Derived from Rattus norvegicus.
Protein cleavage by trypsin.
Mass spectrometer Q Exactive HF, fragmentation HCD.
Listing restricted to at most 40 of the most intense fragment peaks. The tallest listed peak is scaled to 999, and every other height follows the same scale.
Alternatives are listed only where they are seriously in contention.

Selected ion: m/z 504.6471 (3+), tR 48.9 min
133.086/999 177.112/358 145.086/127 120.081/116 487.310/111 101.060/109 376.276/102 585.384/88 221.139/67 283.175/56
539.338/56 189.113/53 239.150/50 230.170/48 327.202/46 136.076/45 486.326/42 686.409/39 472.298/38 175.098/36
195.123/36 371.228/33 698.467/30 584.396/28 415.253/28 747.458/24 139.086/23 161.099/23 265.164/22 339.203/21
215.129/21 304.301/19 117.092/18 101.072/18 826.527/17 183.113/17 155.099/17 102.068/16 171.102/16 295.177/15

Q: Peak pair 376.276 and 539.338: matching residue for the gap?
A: With a residue mass of 163.063, tyrosine (Y) matches the gap of 163.062.

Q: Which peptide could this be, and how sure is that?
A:
#1 (tmt)-ELLIQFYK(tmt) [99%]

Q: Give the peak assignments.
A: 376.28 y1, 539.34 y2, 686.41 y3, 472.30 b2, 585.38 b3, 698.47 b4, 826.53 b5, 101.07 imm. Q, 120.08 imm. F, 136.08 imm. Y, 230.17 intact tag

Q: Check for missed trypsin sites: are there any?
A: Missed cleavages: none.

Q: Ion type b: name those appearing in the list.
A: b2, b3, b4 and b5.